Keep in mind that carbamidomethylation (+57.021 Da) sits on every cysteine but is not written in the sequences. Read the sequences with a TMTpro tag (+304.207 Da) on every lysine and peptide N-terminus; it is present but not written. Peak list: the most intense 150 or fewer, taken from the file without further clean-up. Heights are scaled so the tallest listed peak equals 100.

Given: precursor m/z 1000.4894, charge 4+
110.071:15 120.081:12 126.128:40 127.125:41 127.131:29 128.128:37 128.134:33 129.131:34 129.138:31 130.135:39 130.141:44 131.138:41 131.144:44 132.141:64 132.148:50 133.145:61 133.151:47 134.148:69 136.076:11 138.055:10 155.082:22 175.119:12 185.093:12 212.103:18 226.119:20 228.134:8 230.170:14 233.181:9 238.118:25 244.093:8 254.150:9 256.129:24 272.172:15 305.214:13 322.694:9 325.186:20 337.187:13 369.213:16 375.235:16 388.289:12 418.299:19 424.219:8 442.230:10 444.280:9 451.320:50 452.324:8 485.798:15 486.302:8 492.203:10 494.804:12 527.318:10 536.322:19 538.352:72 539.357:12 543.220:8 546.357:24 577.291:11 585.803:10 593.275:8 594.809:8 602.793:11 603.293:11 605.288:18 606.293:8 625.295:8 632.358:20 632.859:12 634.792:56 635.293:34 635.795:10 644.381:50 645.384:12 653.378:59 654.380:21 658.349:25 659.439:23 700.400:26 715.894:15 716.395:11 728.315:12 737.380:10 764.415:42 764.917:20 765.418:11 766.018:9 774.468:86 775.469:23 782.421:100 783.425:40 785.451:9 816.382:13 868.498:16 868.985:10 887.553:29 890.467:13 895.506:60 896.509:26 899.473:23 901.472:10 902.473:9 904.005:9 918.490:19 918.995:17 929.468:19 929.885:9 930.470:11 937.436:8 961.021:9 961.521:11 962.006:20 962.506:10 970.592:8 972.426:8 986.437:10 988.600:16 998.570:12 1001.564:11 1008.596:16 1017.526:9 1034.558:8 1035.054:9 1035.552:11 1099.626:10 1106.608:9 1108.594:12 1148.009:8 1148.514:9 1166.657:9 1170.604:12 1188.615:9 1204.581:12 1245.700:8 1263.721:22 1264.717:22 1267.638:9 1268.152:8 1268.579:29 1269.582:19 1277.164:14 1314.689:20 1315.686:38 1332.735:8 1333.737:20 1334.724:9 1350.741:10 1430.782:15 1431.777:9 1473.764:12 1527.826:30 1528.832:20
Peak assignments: 451.32 y(1), 538.35 y(2), 653.38 y(3), 782.42 y(4), 895.51 y(5), 1008.60 y(6), 1166.66 y(8), 1263.72 y(9), 632.36 y(9)(2+), 1350.74 y(10), 986.44 b(5), 593.28 b(7)(2+), 1148.01 b(16)(2+), 764.42 y(4)-H2O, 1245.70 y(9)-H2O, 1332.74 y(10)-H2O, 644.38 b(3)-H3PO4, 322.69 b(3)-H3PO4(2+), 1268.58 b(8)-H3PO4, 634.79 b(8)-H3PO4(2+), 238.12 int(PGT-H2O), 254.15 int(PGV), 256.13 int(PGT), 325.19 int(LPN), 369.21 int(PGTL), 442.23 int(PGVTS), 492.20 int(PPCH), 605.29 int(PPCHL), 110.07 immonium H, 305.21 whole tag, 126.13 tag reporter, 127.13 tag reporter, 127.13 tag reporter, 128.13 tag reporter, 128.13 tag reporter, 129.13 tag reporter, 129.14 tag reporter, 130.14 tag reporter, 130.14 tag reporter, 131.14 tag reporter, 131.14 tag reporter, 132.14 tag reporter, 132.15 tag reporter, 133.15 tag reporter, 133.15 tag reporter, 134.15 tag reporter, 452.32 y(1) iso1, 539.36 y(2) iso1, 606.29 int(PPCHL) iso1, 632.86 y(9)(2+) iso1, 635.29 b(8)-H3PO4(2+) iso1, 635.80 b(8)-H3PO4(2+) iso2, 645.38 b(3)-H3PO4 iso1, 654.38 y(3) iso1, 765.42 y(4)-H2O iso1, 783.43 y(4) iso1, 896.51 y(5) iso1, 1148.51 b(16)(2+) iso1, 1264.72 y(9) iso1, 1269.58 b(8)-H3PO4 iso1
Best candidate: RNS(ph)PM(ox)AQT(ph)PPCHLPNIPGVTSPGTLIEDSK - 0.90
Chemical formula: C153[13C]14H276N42[15N]4O58P2S2
Explained intensity: 58%
Bonds covered: 12 of 29
Source protein: Eukaryotic translation initiation factor 4E-binding protein 2 (EIF4EBP2, Q13542)
Protein positions: 63-92
Taxon: Homo sapiens

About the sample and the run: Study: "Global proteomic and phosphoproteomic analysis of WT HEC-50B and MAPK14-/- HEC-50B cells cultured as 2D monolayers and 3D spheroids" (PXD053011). Taxonomy: Homo sapiens. Sample details: strain: HEC-50B; material: cells; time: 12 days culture; extract: phosphopeptides (Fe-NTA enrichment); mixed conditions: wild type and MAPK14 knockout, 2D monolayer and 3D spheroid; fraction: 1. Digested with trypsin. MS instrument: Orbitrap Exploris 480 | fragmentation: HCD.